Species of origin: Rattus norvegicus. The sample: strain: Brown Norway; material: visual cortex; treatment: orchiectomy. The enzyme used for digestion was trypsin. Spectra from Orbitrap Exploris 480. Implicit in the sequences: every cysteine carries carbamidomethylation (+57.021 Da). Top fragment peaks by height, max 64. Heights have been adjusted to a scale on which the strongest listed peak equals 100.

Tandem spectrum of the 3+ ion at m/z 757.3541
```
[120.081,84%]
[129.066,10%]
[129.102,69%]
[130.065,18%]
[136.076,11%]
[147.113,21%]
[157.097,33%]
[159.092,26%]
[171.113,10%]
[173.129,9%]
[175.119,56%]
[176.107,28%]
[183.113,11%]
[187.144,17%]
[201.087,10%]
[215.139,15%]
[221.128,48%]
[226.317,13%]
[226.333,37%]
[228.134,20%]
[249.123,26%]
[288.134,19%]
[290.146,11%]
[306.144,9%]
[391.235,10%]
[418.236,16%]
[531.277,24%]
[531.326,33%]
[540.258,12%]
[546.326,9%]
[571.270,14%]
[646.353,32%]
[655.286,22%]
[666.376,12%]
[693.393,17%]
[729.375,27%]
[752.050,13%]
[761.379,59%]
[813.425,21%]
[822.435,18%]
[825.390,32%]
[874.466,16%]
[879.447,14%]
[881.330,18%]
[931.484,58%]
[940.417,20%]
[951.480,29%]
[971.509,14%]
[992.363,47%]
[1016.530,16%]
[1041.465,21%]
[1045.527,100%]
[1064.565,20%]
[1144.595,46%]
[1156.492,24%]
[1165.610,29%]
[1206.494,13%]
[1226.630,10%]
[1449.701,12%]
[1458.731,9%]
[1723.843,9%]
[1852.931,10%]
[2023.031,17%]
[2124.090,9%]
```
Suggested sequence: M(ox)DQDKDDQITLEEFKEAAK
Probability: 99%
Close rivals: -
Theoretical neutral mass: 2269.0420 Da
Precursor error: -0.7 ppm
Bonds covered: 8 of 18
Observed mass: 2269.040 Da
Residues the ladder does not order: M1-Q8, K15-A18
Labelled peaks:
120.081 → Imm-F
129.102 → y1-H2O
147.113 → y1
546.326 → y5
693.393 → y6
822.435 → y7
951.480 → y8
992.363 → b8
1064.565 → y9
1165.610 → y10
1206.494 → b10
Probably mixed in: FTGIKHEWQVNGLDDIKDR/3 at m/z 757.72, with y1 175.119, b2 249.123, y2 290.146, b3 306.144, y4 531.326, y5 646.353, y6 761.379, b7 813.425, y7 874.466, y8 931.484, y9 1045.527, y10 1144.595, b10 1226.630, y12 1458.731, y15 1852.931, y17 2023.031, y18 2124.090